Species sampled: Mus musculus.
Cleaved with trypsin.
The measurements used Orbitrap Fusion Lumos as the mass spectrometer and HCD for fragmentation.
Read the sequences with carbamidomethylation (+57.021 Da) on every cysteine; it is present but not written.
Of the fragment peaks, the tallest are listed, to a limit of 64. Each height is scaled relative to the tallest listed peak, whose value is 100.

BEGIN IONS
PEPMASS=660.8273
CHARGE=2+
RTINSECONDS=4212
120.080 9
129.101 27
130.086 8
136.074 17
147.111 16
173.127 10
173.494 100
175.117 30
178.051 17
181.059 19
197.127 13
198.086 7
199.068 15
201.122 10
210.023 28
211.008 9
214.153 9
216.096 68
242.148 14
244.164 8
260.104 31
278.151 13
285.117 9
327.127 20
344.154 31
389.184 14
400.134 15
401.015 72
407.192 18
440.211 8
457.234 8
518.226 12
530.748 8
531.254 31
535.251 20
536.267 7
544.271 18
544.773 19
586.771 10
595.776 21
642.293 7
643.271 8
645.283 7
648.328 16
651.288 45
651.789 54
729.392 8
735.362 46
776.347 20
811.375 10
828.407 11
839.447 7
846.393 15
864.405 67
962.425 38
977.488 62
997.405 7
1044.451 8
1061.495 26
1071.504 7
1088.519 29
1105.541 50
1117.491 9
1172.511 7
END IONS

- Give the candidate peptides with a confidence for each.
  SQQLESLQEMK (99%)

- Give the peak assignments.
  129.101 y1-H2O, 130.086 y1-NH3, 147.111 y1, 173.127 int. SL-CO, 198.086 b2-H2O, 199.068 b2-NH3, 201.122 int. SL, 214.153 int. QL-CO, 216.096 b2, 242.148 int. QL, 278.151 y2, 327.127 b3-NH3, 344.154 b3, 389.184 y3-H2O, 407.192 y3, 440.211 b4-NH3, 457.234 b4, 518.226 y4-NH3, 535.251 y4, 544.271 y9-H2O++, 544.773 y9-H2O++ M+1, 648.328 y5, 735.362 y6, 846.393 y7-H2O, 864.405 y7, 977.488 y8, 1088.519 y9-NH3, 1105.541 y9

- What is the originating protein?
  Rab GTPase-binding effector protein 1 (Rabep1, O35551), residues 766 to 776.

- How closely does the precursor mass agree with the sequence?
  The computed m/z is 660.8268; the error is therefore +0.7 ppm.

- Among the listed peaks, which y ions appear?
  y1, y2, y3, y4, y5, y6, y7, y8 and y9.